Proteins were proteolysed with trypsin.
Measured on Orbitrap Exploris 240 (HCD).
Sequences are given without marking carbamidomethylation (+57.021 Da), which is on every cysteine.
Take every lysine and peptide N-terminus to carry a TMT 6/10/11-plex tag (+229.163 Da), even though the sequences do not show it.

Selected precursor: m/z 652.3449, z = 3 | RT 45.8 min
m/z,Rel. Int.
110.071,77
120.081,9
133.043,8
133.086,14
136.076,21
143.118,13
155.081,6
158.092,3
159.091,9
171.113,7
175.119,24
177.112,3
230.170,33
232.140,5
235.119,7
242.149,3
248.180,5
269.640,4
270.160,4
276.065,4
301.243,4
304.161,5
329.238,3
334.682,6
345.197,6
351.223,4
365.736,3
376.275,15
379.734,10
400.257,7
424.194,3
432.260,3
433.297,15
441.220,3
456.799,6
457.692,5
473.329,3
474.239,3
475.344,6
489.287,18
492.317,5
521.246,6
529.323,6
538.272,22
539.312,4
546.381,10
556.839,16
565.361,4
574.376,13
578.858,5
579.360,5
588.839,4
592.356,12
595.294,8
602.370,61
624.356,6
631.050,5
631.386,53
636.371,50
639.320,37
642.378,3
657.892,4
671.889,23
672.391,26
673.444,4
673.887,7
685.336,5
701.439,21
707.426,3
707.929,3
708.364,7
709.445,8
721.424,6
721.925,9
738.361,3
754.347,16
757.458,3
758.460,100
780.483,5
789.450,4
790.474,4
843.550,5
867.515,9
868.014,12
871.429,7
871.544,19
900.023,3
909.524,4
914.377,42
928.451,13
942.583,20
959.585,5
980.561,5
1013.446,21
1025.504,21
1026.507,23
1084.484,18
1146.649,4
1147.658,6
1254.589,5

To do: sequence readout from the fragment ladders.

With a charge of 3+, the precursor at m/z 652.3449 amounts to 1954.013 Da as a neutral molecule.

Reading from the C-terminal end, the y series starts at water plus a proton (19.018):
y1 175.119: +156.101 = R
y2 304.161: +129.042 = E
y3 441.220: +137.059 = H
y4 538.272: +97.052 = P
y5 639.320: +101.048 = T
y6 754.347: +115.027 = D
y7 914.377: +160.030 = C(+57.02)
y8 1013.446: +99.069 = V
y9 1084.484: +71.038 = A
y11 1254.589: +170.105 = a gap, perhaps A + V, or G + L/I
The last y ion falls 700.43 short of MH+, which corresponds to a stretch of undetermined residues

The b-ion series, read from the N-terminus, with a start of 1.007 (one proton):
b ion 489.287: +488.280 = a gap, perhaps C(+57.02) + V, or M + Q, after taking off the terminal +229.16
b ion 602.370: +113.083 = L/I
b ion 701.439: +99.069 = V
b ion 758.460: +57.021 = G
b ion 871.544: +113.084 = L/I
b ion 942.583: +71.039 = A

Combined: [488.280 Da]LVGLAVCDTPHER. These steps give only the mass of each gap. Any L could be I.

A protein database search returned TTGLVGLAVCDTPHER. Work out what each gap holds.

[TMT6plex]-TTG weighs 488.280, for the gap of 488.280.
The peptide's calculated mass is 1954.015 Da.

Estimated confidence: 99%
Interpreted peaks: 175.12 [y1], 304.16 [y2], 441.22 [y3], 538.27 [y4], 269.64 [y4++], 639.32 [y5], 754.35 [y6], 914.38 [y7], 457.69 [y7++], 1013.45 [y8], 1084.48 [y9], 1254.59 [y11], 489.29 [b3], 602.37 [b4], 701.44 [b5], 758.46 [b6], 871.54 [b7], 942.58 [b8], 158.09 [y1-NH3], 424.19 [y3-NH3], 521.25 [y4-NH3], 574.38 [a4], 673.44 [a5], 843.55 [a7], 143.12 [int GL-CO], 171.11 [int GL], 235.12 [int PH], 242.15 [int GLA], 276.07 [int CD], 110.07 [Imm-H], 133.04 [Imm-C(cam)], 230.17 [intact tag]